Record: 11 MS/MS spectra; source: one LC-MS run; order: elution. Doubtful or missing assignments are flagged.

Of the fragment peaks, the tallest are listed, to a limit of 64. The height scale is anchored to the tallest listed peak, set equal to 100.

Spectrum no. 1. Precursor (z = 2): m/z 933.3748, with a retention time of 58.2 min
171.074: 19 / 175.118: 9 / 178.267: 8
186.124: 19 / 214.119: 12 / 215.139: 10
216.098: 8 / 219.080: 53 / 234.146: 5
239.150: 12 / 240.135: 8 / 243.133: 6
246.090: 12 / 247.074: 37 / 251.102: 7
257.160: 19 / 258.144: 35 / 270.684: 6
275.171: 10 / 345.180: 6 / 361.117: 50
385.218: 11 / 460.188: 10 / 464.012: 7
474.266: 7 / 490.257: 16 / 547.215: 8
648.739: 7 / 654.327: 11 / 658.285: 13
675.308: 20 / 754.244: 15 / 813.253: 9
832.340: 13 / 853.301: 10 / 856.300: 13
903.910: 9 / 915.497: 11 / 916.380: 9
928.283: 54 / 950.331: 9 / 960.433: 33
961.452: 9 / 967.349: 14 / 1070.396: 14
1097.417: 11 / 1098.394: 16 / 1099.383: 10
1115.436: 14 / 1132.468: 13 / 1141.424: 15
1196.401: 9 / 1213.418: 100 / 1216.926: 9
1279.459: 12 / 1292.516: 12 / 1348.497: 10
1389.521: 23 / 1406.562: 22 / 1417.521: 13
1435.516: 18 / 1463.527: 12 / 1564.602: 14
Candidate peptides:
- DMNVNC(cam)GDGIDYSQQK and a sodium ion in place of a proton (+21.982 Da), position not fixed by the fragments, good
Protein match: Parkin coregulated gene protein homolog (g.27822, A0A1B6G4I2)
Assigned peaks: 186.124 [int. NV-CO] | 214.119 [int. NV] | 216.098 [int. SQ] | 219.080 [a2] | 246.090 [int. MN] | 247.074 [b2] | 251.102 [int. YS] | 257.160 [y2-H2O] | 258.144 [y2-NH3] | 275.171 [y2] | 361.117 [b3] | 385.218 [y3-H2O] | 460.188 [b4] | 490.257 [y4] | 928.283 [b8] | 1070.396 [a10] | 1098.394 [b10] | 1196.401 [b11-NH3] | 1213.418 [b11] | 1292.516 [y11] | 1389.521 [y12-NH3] | 1406.562 [y12] | 1435.516 [a13] | 1463.527 [b13]

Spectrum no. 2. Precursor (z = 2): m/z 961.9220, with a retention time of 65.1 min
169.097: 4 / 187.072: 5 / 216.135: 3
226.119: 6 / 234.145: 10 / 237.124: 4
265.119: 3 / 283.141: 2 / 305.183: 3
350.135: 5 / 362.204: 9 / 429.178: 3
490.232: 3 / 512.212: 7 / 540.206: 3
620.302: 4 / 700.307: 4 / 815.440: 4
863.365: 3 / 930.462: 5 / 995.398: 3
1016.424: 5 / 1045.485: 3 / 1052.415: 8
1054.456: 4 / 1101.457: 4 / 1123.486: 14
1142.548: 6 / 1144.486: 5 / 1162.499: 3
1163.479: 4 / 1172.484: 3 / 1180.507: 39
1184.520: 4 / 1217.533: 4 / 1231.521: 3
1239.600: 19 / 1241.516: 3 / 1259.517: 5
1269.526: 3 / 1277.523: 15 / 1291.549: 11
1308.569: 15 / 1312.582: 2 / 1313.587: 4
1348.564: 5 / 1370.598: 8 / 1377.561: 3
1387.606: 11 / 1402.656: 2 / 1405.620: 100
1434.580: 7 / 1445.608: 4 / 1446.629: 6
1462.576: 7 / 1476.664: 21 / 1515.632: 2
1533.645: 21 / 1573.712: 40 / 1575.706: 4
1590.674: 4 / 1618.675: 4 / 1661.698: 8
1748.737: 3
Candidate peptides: no peptide assigned

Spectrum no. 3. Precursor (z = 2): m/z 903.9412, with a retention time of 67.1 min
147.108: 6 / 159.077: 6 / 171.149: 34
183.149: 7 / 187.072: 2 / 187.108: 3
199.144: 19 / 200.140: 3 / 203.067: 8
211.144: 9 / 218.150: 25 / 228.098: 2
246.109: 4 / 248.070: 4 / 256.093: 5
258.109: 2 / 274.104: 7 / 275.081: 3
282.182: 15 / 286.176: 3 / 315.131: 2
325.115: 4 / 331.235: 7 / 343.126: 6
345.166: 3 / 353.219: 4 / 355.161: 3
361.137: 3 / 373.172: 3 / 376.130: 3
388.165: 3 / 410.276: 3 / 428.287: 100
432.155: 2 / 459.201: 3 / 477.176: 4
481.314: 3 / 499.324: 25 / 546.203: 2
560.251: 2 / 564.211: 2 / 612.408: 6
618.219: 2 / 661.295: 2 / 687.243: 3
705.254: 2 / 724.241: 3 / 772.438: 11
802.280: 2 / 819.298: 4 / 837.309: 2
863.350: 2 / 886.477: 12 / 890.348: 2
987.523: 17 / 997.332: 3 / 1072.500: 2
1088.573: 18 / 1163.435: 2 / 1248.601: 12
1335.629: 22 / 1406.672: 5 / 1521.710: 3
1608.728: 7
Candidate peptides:
- VVSN(deam)ASC(cam)TTNC(cam)LAPLAK, firm
Error: +1.5 ppm | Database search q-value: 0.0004
Assigned peaks: 159.077 [int. AS] | 171.149 [a2] | 183.149 [int. PL-CO] | 187.072 [int. N(deam)A] | 187.108 [int. VS] | 199.144 [b2] | 200.140 [y2-H2O] | 203.067 [int. SN(deam)] | 211.144 [int. PL] | 218.150 [y2] | 248.070 [int. SC(cam)] | 256.093 [int. SN(deam)A-H2O] | 274.104 [int. SN(deam)A] | 275.081 [int. NC(cam)] | 282.182 [int. LAP] | 286.176 [b3] | 331.235 [y3] | 353.219 [int. APLA] | 361.137 [int. SN(deam)AS] | 373.172 [int. VSN(deam)A] | 376.130 [int. TNC(cam)] | 388.165 [int. NC(cam)L] | 410.276 [y4-H2O] | 428.287 [y4] | 459.201 [int. NC(cam)LA] | 477.176 [int. C(cam)TTN] | 499.324 [y5] | 612.408 [y6] | 772.438 [y7] | 886.477 [y8] | 987.523 [y9] | 1088.573 [y10] | 1248.601 [y11] | 1335.629 [y12] | 1406.672 [y13] | 1521.710 [y14] | 1608.728 [y15]

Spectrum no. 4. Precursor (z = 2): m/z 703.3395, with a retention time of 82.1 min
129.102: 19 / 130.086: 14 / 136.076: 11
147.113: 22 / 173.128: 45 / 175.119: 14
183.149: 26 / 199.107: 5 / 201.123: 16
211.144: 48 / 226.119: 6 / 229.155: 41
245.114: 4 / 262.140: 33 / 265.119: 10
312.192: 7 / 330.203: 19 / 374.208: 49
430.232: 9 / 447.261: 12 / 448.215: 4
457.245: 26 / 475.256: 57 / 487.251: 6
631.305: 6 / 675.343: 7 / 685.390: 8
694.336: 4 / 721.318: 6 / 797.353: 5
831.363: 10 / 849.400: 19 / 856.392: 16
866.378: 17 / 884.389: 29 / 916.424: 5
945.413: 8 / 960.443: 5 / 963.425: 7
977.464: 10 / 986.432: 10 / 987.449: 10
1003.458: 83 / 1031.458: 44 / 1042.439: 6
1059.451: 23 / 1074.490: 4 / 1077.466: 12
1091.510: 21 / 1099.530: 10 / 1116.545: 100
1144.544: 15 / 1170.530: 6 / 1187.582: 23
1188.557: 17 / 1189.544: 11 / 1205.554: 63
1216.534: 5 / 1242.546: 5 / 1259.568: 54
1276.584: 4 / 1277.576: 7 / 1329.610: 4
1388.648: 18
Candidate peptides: not identified

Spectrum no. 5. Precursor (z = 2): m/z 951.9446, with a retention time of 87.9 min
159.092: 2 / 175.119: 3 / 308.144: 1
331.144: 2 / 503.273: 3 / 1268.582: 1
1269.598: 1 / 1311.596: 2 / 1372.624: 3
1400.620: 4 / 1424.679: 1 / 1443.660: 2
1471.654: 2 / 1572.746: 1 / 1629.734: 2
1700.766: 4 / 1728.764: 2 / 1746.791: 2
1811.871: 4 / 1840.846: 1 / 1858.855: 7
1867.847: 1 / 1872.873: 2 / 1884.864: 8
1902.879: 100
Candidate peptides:
- AVC(cam)MLSNTTAISEAWAR + a sodium ion in place of a proton (+21.982 Da) (site open), tentative
Assigned peaks: 159.092 [W immonium] | 175.119 [y1] | 331.144 [b3] | 503.273 [y4] | 1311.596 [y12-NH3] | 1372.624 [a13] | 1400.620 [b13] | 1424.679 [y13-NH3] | 1443.660 [a14] | 1471.654 [b14] | 1572.746 [y14] | 1700.766 [a16] | 1728.764 [b16] | 1902.879 [precursor]

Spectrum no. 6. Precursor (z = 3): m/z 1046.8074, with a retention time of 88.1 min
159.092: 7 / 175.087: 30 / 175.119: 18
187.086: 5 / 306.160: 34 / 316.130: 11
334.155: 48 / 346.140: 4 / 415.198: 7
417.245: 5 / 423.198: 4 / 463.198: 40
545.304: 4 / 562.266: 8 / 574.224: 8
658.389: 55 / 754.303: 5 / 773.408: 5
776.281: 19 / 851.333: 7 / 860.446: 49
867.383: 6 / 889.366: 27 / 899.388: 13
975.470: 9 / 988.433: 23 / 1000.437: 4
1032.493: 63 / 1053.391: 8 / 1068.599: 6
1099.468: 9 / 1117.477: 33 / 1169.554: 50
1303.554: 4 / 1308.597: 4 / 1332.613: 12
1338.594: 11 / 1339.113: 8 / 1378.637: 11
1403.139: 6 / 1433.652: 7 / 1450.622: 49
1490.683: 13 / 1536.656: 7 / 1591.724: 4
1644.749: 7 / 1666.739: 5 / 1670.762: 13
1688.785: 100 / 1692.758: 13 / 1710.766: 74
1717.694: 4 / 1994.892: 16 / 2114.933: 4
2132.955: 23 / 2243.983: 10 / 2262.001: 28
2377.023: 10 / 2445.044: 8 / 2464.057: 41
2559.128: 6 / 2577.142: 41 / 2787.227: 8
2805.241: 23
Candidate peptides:
- FWEVISDEHGIDPTGTYHGDSDLQLER plus a sodium ion in place of a proton (+21.982 Da), site not determined, good
Protein match: Tubulin beta chain (g.28965, A0A1B6FQ04)
Assigned peaks: 159.092 [W immonium] | 175.119 [y1] | 306.160 [a2] | 316.130 [int. WE] | 334.155 [b2] | 415.198 [int. WEV] | 417.245 [y3] | 463.198 [b3] | 545.304 [y4] | 562.266 [b4] | 658.389 [y5] | 773.408 [y6] | 860.446 [y7] | 975.470 [y8] | 988.433 [b8-H2O] | 1032.493 [y9] | 1169.554 [y10] | 1332.613 [y11] | 1338.594 [y24++] | 1403.139 [y25++] | 1433.652 [y12] | 1450.622 [b12] | 1490.683 [y13] | 1591.724 [y14] | 1670.762 [y15-H2O] | 1688.785 [y15] | 2114.933 [y19-H2O] | 2132.955 [y19] | 2243.983 [y20-H2O] | 2262.001 [y20] | 2377.023 [y21] | 2464.057 [y22] | 2559.128 [y23-H2O] | 2577.142 [y23] | 2787.227 [y25-H2O] | 2805.241 [y25]

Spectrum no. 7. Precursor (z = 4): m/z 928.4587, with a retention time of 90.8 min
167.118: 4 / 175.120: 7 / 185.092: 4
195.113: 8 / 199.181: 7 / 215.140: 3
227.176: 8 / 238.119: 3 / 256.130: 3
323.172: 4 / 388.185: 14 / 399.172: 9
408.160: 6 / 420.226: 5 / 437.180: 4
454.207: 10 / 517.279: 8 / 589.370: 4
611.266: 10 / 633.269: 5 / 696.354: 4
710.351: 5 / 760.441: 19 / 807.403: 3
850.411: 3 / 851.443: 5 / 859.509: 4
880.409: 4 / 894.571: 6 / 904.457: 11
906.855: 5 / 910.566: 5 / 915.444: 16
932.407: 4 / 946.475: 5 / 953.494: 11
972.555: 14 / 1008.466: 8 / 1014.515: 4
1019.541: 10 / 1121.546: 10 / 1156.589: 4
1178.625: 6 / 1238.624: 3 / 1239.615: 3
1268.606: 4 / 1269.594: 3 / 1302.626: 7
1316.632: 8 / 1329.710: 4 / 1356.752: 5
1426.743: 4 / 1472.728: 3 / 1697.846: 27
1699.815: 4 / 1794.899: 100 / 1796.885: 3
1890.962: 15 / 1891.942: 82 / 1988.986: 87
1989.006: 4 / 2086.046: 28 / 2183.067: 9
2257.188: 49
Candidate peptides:
- IIIC(cam)PGGQNPYM(ox)APPPPPPPQGVC(cam)HC(cam)VPVFLER, good
Error: +0.7 ppm | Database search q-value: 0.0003 | Protein match: Uncharacterized protein (g.15511, A0A1B6GPT9)
Assigned peaks: 167.118 [int. PP-CO] | 175.120 [y1] | 195.113 [int. PP] | 199.181 [a2] | 227.176 [b2] | 323.172 [int. PPQ] | 408.160 [int. PYM(ox)] | 420.226 [int. PPPQ] | 454.207 [int. PGGQN] | 517.279 [int. PPPPQ] | 760.441 [y6] | 859.509 [y7] | 946.475 [y16++] | 953.494 [b9] | 1019.541 [y8] | 1156.589 [y9] | 1316.632 [y10] | 1472.728 [y12] | 1697.846 [y14] | 1794.899 [y15] | 1891.942 [y16] | 1988.986 [y17] | 2086.046 [y18]

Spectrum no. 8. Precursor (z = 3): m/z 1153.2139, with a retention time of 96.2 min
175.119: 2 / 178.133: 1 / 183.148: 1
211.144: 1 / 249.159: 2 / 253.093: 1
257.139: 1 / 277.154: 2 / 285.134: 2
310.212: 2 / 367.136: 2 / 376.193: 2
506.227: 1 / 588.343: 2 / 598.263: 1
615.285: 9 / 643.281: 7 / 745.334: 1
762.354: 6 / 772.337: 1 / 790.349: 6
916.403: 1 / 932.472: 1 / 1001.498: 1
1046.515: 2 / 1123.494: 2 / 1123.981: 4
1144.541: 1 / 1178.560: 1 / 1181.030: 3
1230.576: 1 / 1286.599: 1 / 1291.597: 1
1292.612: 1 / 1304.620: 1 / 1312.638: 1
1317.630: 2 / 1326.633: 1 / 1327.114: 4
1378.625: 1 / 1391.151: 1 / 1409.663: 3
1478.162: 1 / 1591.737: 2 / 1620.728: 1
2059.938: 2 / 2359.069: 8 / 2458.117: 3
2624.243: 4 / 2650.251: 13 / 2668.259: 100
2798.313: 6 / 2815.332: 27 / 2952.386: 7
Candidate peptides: no reliable match

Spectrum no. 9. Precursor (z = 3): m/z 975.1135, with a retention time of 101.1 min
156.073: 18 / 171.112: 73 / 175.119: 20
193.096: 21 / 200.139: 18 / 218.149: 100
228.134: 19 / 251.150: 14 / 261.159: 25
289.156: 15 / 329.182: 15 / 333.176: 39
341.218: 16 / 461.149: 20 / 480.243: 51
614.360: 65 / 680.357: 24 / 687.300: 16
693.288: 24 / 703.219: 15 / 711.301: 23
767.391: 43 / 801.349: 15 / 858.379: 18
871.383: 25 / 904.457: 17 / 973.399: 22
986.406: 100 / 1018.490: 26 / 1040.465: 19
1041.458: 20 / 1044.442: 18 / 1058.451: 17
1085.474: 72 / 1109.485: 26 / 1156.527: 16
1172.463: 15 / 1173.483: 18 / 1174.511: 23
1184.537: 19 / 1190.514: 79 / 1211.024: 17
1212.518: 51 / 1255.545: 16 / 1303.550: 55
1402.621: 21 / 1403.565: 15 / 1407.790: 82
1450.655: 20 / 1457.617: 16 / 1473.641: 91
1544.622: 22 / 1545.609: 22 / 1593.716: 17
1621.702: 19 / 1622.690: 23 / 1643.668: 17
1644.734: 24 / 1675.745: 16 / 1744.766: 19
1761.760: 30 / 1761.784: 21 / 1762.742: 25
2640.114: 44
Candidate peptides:
- GILGYTEDDVVSSDFIGDNHSSIFDAK and a sodium ion in place of a proton (+21.982 Da), position not fixed by the fragments, good
Protein match: Glyceraldehyde-3-phosphate dehydrogenase (g.26756, A0A1B6H4I5)
Assigned peaks: 171.112 [b2] | 200.139 [y2-H2O] | 218.149 [y2] | 333.176 [y3] | 341.218 [b4] | 480.243 [y4] | 680.357 [y6] | 767.391 [y7] | 871.383 [b8] | 904.457 [y8] | 986.406 [b9] | 1018.490 [y9] | 1085.474 [b10] | 1184.537 [b11] | 1473.641 [b14] | 2640.114 [y24]

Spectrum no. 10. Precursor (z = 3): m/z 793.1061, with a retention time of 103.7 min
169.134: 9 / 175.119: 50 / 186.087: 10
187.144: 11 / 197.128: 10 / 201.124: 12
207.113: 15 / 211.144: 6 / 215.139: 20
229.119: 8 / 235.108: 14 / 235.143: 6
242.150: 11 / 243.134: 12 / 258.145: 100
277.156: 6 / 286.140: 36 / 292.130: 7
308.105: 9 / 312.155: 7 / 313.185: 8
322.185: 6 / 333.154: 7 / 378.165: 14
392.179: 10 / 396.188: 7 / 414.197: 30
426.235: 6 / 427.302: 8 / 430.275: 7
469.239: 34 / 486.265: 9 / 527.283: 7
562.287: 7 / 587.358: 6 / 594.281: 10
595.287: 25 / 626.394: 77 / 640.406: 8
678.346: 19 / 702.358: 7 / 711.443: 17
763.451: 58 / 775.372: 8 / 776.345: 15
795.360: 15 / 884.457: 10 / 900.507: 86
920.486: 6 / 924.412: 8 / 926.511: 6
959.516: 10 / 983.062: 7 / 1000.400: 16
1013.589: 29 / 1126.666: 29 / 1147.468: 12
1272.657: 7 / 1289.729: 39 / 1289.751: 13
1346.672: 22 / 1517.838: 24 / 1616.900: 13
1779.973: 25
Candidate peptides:
- (cam)-DLQLAYVDLYLIHHPVGVVR, tentative
- D(cam)LQLAYVDLYLIHHPVGVVR, speculative
The site of the modification is ambiguous.
Assigned peaks (best match): 169.134 [int. PV-CO] | 175.119 [y1] | 197.128 [int. PV] | 201.124 [int. DL-CO] | 207.113 [int. AY-CO] | 229.119 [int. DL] | 235.108 [int. AY] | 242.150 [int. LQ] | 258.145 [a2] | 286.140 [b2] | 313.185 [int. QLA] | 378.165 [int. YVD] | 392.179 [int. DLY] | 396.188 [b3-H2O] | 414.197 [b3] | 430.275 [y4] | 527.283 [b4] | 626.394 [y6] | 763.451 [y7] | 900.507 [y8] | 1013.589 [y9] | 1126.666 [y10] | 1289.751 [y11] | 1346.672 [b11-H2O] | 1517.838 [y13] | 1616.900 [y14] | 1779.973 [y15]

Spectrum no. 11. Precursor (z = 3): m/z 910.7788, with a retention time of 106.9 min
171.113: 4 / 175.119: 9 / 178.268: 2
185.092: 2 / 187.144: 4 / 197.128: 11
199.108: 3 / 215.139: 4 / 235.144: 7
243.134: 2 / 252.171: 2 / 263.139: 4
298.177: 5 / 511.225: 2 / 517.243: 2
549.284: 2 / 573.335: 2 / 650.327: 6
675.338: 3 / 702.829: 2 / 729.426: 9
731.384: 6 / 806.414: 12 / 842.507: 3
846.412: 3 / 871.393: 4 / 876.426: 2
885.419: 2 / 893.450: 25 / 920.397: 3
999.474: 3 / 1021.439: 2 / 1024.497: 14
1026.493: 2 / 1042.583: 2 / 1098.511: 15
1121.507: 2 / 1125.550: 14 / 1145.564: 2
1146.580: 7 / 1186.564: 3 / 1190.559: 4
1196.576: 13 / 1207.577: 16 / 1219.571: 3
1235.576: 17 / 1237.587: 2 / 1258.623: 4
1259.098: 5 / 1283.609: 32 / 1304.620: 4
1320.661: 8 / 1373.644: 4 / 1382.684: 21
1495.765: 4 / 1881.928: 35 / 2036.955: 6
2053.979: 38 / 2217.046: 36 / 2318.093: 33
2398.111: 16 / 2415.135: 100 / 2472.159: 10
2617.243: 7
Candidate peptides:
- LTTPTYGDLNHLVSATMSGVTTC(cam)LR and a sodium ion in place of a proton (+21.982 Da), position not fixed by the fragments, good
Protein match: Tubulin beta chain (g.28965, A0A1B6FQ04)
Assigned peaks: 171.113 [int. TP-CO] | 175.119 [y1] | 187.144 [a2] | 197.128 [b2-H2O] | 199.108 [int. TP] | 215.139 [b2] | 298.177 [b3-H2O] | 549.284 [y4] | 650.327 [y5] | 731.384 [y6-H2O] | 806.414 [y7] | 871.393 [b8] | 876.426 [y8-NH3] | 893.450 [y8] | 1024.497 [y9] | 1098.511 [b10] | 1125.550 [y10] | 1196.576 [y11] | 1207.577 [a11] | 1235.576 [b11] | 1258.623 [y23++] | 1283.609 [y12] | 1382.684 [y13] | 1495.765 [y14] | 2036.955 [y19-NH3] | 2053.979 [y19] | 2217.046 [y20] | 2318.093 [y21] | 2398.111 [y22-NH3] | 2415.135 [y22] | 2617.243 [y24]

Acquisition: The study traces how sperm conjugation evolved across arthropods and uses comparative proteomics of spermatostyles (sperm conjugate structures) from true bugs to test for molecular convergence with beetles. Spermatostyles pooled from several males were prepared in two replicate samples per species, each split into four gel slices. Sample conditions: organism: Cuerna striata; material: spermatostyles (pooled from several males); extract: SDS-PAGE gel slice, in-gel tryptic digest; fraction: gel slice 4. Cleaved with trypsin. Measurements were performed with Orbitrap Fusion Lumos as the instrument.